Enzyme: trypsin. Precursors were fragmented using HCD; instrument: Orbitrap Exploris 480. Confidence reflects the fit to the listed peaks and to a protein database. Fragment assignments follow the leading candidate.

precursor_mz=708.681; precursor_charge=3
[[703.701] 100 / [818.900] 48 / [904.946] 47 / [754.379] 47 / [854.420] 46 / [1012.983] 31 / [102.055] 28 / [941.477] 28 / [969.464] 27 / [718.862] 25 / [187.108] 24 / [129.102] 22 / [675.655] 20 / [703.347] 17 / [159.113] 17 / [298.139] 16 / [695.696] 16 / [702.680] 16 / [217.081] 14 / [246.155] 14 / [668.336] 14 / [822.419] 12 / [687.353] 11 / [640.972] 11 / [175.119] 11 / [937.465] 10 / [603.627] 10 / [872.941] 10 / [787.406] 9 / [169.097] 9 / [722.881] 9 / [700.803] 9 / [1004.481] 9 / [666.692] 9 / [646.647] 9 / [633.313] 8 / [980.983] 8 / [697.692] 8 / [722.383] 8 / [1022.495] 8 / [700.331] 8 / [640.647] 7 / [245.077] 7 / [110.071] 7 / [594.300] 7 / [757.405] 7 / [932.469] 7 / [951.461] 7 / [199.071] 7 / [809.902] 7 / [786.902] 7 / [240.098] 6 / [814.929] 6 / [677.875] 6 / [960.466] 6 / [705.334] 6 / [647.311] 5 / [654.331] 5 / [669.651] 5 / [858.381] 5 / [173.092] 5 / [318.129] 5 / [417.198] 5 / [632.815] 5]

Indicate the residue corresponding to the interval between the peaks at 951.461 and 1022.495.
Difference 71.034, in line with alanine (A) (residue mass 71.037).

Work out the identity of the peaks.
immonium E at 102.055, a2 at 159.113, b2-H2O at 169.097, int. TA at 173.092, y1 at 175.119, b2 at 187.108, int. SE-H2O at 199.071, int. SE at 217.081, b3-H2O at 298.139, int. SET at 318.129, b4 at 417.198, y11²⁺ at 632.815, y18³⁺ at 646.647, y12²⁺ at 668.336, y19³⁺ at 675.655, precursor-H2O³⁺ at 702.680, y13²⁺ at 718.862, y14-CH4SO²⁺ at 722.383, y14-CH4SO²⁺ 13C at 722.881, y14²⁺ at 754.379, y15-CH4SO²⁺ at 786.902, y15-CH4SO²⁺ 13C at 787.406, y15-H2O²⁺ at 809.902, y15²⁺ at 818.900, y16-CH4SO²⁺ at 822.419, y16²⁺ at 854.420, y17-CH4SO²⁺ at 872.941, y17²⁺ at 904.946, y18-CH4SO²⁺ at 937.465, y8 at 951.461, y18-H2O²⁺ at 960.466, y18²⁺ at 969.464, y19-CH4SO²⁺ at 980.983, y9-H2O at 1004.481, y19²⁺ at 1012.983, y9 at 1022.495

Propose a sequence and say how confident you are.
1. VSETAEATANKAAEM[+15.9949]KEATR | very high, 99%